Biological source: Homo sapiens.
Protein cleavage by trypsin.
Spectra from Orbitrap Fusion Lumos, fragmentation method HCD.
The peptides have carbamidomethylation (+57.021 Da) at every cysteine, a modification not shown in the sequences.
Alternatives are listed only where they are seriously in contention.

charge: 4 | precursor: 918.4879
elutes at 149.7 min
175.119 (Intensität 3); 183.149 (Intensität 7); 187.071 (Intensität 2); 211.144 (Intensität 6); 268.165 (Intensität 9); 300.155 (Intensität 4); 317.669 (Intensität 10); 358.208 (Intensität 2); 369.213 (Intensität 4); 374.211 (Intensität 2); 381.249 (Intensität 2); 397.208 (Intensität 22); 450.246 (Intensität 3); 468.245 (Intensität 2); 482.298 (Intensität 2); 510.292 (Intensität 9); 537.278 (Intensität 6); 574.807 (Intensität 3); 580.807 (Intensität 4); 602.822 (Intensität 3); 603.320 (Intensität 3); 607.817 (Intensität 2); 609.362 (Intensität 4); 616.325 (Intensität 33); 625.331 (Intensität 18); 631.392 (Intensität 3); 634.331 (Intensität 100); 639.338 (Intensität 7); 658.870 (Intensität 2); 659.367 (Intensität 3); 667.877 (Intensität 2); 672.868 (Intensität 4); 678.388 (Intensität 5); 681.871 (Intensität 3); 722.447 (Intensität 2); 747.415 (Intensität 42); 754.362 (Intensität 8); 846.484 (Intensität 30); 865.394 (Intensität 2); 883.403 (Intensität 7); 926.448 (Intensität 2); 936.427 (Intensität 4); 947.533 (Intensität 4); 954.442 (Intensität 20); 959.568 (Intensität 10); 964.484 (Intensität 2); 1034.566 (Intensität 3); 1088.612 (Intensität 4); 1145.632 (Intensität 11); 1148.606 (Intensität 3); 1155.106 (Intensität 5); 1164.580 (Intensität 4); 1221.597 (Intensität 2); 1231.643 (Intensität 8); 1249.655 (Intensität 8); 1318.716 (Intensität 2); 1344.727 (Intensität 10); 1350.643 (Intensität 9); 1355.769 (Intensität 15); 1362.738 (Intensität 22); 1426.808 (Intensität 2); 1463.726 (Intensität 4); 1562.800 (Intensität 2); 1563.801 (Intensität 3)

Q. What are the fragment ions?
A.
175.119	y1
183.149	int(IP-CO)
187.071	int(GE)
211.144	int(IP)
268.165	b3
300.155	int(LGE)
317.669	y6++
374.211	y7++
381.249	b4
397.208	int(PLGE)
450.246	y4
510.292	int(PLGEL)
537.278	y5
574.807	b11++
609.362	int(PLGELV)
616.325	y6-H2O
625.331	b12++
631.392	b6
634.331	y6
639.338	int(PLGELE)
672.868	b13-H2O++
678.388	y13++
681.871	b13++
747.415	y7
846.484	y8
947.533	b9
959.568	y9
1034.566	b10
1088.612	y10
1145.632	y11
1148.606	b11
1155.106	y22++
1231.643	b12-H2O
1249.655	b12
1344.727	b13-H2O
1355.769	y13
1362.738	b13
1426.808	y14

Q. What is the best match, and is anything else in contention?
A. APVILHTSQSNTIPLGELEDEAPLGELVLPSGAFR
Confidence: 99%